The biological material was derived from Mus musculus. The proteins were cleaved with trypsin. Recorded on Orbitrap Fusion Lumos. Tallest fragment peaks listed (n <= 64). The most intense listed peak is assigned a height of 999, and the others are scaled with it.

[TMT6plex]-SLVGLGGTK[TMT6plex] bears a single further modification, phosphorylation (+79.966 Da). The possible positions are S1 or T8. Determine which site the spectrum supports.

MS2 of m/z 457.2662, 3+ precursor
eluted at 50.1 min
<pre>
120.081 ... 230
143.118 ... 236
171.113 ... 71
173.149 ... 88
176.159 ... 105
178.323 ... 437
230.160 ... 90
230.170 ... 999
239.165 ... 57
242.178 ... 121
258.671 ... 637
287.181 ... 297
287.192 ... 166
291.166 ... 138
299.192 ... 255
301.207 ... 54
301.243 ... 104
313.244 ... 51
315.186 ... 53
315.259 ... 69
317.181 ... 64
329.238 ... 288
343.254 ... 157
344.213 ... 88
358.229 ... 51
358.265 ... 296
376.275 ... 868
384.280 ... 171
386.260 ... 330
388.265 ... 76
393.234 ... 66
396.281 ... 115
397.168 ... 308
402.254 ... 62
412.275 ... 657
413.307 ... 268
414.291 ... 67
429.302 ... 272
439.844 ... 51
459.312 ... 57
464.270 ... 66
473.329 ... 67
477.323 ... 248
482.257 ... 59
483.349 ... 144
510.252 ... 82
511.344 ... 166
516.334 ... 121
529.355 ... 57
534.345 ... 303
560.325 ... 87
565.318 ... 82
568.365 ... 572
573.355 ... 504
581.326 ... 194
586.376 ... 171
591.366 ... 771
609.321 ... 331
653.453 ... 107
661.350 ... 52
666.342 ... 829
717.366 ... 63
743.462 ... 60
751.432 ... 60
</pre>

Compatible with y4 at 591.366, b3 at 609.321 and b4 at 666.342: S1. Not compatible: T8. S1 is the site: [TMT6plex]-S[Phospho]LVGLGGTK[TMT6plex].

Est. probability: 0.99
Annotated peaks:
376.275,y1
477.323,y2
239.165,y2++
534.345,y3
591.366,y4
397.168,b1
510.252,b2
609.321,b3
666.342,b4
358.265,y1-H2O
459.312,y2-H2O
230.160,y2-H2O++
516.334,y3-H2O
258.671,y3-H2O++
573.355,y4-H2O
287.181,y4-H2O++
344.213,y5-NH3++
743.462,y6-H2O
412.275,b2-H3PO4
511.344,b3-H3PO4
568.365,b4-H3PO4
482.257,a2
581.326,a3
143.118,int GL-CO
171.113,int GL
230.170,intact tag